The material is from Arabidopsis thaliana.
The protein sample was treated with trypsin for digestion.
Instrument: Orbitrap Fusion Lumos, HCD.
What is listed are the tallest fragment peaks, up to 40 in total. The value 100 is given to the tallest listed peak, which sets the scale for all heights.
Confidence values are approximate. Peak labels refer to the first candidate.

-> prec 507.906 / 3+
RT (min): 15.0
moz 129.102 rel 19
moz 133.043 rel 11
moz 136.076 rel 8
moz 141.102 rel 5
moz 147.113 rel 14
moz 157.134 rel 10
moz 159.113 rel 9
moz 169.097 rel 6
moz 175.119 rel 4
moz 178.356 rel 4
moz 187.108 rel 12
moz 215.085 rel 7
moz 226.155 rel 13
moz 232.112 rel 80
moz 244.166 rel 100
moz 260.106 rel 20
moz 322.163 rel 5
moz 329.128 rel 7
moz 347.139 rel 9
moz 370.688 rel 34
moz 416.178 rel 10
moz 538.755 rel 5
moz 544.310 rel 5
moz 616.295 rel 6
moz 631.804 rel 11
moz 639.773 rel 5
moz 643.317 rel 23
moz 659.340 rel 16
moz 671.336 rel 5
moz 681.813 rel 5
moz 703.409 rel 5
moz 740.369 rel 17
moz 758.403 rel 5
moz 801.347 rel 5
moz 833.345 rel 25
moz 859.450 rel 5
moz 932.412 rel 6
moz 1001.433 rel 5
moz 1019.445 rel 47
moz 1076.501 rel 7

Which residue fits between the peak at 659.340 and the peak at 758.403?
The residue mass of valine (V) is 99.068, which matches the gap of 99.063.

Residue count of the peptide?
It contains 14 residues.

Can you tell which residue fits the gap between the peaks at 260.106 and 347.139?
Peak-to-peak difference 87.033; matches serine (S), residue mass 87.032.

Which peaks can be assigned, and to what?
147.11 y(1) +K | 244.17 y(2) +P | 544.31 y(5) +GKD | 659.34 y(6) +D | 758.40 y(7) +V | 859.45 y(8) +T | 1076.50 y(10) +GC(+57.02) | 538.76 y(10)²⁺ | 631.80 y(12)²⁺ +SV | 260.11 b(2) +C(+57.02)V | 347.14 b(3) +S | 639.77 b(12)²⁺ | 129.10 y(1)-H2O | 226.16 y(2)-H2O | 329.13 b(3)-H2O | 133.04 a(1) | 232.11 a(2) | 159.11 int(VS-CO) | 169.10 int(VS-H2O) | 187.11 int(VS) | 416.18 int(DGKD)

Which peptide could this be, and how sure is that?
C(+57.02)VSVGC(+57.02)TVDGKDPK (confidence 99%)

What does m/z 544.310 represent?
Peak m/z 544.310 -> y(5): the last 5 residues (GKDPK), charge 1+.

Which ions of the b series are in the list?
b2, b3 and b12.

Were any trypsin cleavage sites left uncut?
Yes, 1: after K11.

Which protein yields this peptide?
Large ribosomal subunit protein uL11z (RPL12A, P50883), residues 137 to 150; number of other genes with the same peptide: 2.